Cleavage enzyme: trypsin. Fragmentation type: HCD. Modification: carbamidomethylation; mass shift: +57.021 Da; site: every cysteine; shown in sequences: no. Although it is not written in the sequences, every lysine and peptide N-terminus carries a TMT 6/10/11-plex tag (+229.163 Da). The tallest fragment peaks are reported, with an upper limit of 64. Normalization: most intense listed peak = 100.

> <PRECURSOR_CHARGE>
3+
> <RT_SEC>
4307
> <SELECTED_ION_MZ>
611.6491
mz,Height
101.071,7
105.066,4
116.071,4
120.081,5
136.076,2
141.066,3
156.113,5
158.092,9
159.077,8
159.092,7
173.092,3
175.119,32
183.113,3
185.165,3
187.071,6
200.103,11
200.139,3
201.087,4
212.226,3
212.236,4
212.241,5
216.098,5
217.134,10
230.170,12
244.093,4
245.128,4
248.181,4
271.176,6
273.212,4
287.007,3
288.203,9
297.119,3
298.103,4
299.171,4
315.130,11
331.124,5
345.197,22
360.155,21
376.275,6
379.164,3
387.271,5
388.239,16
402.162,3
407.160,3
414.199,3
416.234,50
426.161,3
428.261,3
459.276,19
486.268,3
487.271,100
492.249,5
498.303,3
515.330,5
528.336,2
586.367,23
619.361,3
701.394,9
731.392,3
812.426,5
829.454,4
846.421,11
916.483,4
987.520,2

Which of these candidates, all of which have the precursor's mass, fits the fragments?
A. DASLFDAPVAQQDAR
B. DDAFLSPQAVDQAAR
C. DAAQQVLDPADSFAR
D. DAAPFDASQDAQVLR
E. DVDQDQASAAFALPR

D

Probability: 99%
Ion assignments:
* 175.119 = y1 +R
* 288.203 = y2 +L
* 387.271 = y3 +V
* 515.330 = y4 +Q
* 586.367 = y5 +A
* 701.394 = y6 +D
* 829.454 = y7 +Q
* 916.483 = y8 +S
* 987.520 = y9 +A
* 345.197 = b1 +D
* 416.234 = b2 +A
* 487.271 = b3 +A
* 731.392 = b5 +PF
* 846.421 = b6 +D
* 158.092 = y1-17
* 271.176 = y2-17
* 498.303 = y4-17
* 812.426 = y7-17
* 388.239 = a2
* 459.276 = a3
* 141.066 = internal AS-18
* 159.077 = internal AS
* 187.071 = internal DA
* 200.103 = internal AQ
* 216.098 = internal SQ
* 217.134 = internal PF-28
* 244.093 = internal QD
* 245.128 = internal PF
* 299.171 = internal AQV
* 315.130 = internal QDA
* 331.124 = internal SQD
* 360.155 = internal PFD
* 402.162 = internal DASQ
* 414.199 = internal DAQV
* 101.071 = imm(Q)
* 120.081 = imm(F)
* 230.170 = whole tag